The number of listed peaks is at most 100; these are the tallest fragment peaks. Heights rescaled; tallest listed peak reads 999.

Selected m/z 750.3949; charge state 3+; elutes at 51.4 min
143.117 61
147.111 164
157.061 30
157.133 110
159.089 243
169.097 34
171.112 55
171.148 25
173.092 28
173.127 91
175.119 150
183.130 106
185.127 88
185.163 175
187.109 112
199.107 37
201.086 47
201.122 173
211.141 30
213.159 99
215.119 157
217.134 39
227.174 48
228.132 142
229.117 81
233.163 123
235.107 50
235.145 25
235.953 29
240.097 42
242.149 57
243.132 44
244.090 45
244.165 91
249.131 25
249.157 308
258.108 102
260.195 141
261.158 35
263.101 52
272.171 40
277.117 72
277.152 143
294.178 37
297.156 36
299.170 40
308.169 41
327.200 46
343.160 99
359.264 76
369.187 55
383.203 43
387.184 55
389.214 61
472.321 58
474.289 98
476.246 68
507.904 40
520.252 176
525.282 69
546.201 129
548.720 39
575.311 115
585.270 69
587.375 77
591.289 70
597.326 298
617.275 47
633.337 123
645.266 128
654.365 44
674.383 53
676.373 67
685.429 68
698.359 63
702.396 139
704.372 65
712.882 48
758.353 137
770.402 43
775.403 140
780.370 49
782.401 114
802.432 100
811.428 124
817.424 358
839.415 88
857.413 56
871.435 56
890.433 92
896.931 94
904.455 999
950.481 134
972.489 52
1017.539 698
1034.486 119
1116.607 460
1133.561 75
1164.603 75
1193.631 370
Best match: LYWGIAADGSVVISDDLDVIK
P(correct): 99%
PTMs: none
Share of listed intensity explained: 54%
Cleavages seen: 17 of 20
Order not fixed by the main ion series: L1-Y2, W3-G4, G9-S10
Assignments: 904.46 is y8; 1017.54 is y9; 1116.61 is y10; 817.42 is y7; 249.16 is a2; 159.09 is imm. W; 520.25 is b4; 185.16 is int(VI-CO); 201.12 is int(IS); 147.11 is y1; 277.15 is b2; 260.20 is y2; 775.40 is b7; 702.40 is y6; 633.34 is b5; 1034.49 is b10; 157.13 is int(IA-CO); 258.11 is int(AAD); 213.16 is int(VI); 474.29 is y4; 890.43 is b8; 173.13 is int(IS-CO); 185.13 is int(IA); 229.12 is int(DL); 587.38 is y5; 359.26 is y3; 1133.56 is b11; 676.37 is a6; 704.37 is b6; 143.12 is int(GI-CO); 242.15 is int(GIA); 171.11 is int(GI); 244.09 is int(ADG)

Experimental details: Organism(s): Arabidopsis thaliana. The study asks how the disordered TPLATE complex subunits AtEH1 and AtEH2 drive biomolecular condensation during clathrin-mediated endocytosis in plants. Proximity labelling with AtEH1 fused to TurboID in Arabidopsis cell suspension cultures identified proximal proteins, compared against a large set of TurboID experiments with unrelated baits. The sample: strain: PSB-D; material: cell suspension culture. The protein sample was treated with trypsin for digestion. For these measurements the instrument was Q Exactive.